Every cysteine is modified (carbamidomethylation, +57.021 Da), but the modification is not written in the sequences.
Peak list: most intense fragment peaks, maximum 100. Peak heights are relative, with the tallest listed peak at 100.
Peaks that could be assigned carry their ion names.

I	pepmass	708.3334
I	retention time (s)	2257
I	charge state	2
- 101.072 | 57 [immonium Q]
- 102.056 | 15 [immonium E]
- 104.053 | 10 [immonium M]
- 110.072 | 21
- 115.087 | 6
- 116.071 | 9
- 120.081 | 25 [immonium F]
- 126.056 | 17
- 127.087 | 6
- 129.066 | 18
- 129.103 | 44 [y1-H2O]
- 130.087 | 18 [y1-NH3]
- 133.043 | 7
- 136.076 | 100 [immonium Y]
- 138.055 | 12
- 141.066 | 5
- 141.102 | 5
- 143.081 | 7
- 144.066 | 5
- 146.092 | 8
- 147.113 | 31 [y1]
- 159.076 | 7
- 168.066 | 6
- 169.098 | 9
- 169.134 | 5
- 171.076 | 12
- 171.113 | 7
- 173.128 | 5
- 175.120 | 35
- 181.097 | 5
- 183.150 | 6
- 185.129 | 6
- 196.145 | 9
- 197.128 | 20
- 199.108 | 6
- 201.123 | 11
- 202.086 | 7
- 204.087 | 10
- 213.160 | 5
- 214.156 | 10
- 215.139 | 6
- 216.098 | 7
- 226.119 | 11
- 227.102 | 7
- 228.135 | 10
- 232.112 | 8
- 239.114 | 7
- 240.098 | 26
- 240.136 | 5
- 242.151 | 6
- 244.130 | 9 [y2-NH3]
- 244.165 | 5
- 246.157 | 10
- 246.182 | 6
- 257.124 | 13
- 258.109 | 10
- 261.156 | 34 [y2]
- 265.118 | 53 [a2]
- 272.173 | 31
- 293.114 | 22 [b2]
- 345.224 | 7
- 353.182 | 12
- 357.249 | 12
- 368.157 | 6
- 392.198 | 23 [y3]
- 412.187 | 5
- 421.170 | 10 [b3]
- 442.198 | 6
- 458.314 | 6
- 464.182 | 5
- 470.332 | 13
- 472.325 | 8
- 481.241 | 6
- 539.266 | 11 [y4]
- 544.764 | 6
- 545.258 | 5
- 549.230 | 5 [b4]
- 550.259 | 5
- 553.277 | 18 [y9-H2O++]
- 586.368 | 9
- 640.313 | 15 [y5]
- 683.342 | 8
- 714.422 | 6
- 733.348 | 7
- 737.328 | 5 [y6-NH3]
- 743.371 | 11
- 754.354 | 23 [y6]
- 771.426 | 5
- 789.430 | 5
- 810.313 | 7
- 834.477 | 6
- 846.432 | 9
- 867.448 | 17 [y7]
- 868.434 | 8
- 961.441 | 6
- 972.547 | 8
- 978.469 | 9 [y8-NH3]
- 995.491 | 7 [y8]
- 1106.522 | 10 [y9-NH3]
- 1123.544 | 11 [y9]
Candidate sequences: {"YEQQLNTFMNK": 0.99}
Monoisotopic mass: 1414.6551 Da
Explained intensity: 46%
Bond coverage: 9 of 10
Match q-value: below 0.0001
Order not shown by the fragments: Y1-E2

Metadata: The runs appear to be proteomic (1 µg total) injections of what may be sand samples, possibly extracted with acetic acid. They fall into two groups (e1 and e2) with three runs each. Proteins were cut into peptides with trypsin. Fragmentation type: HCD.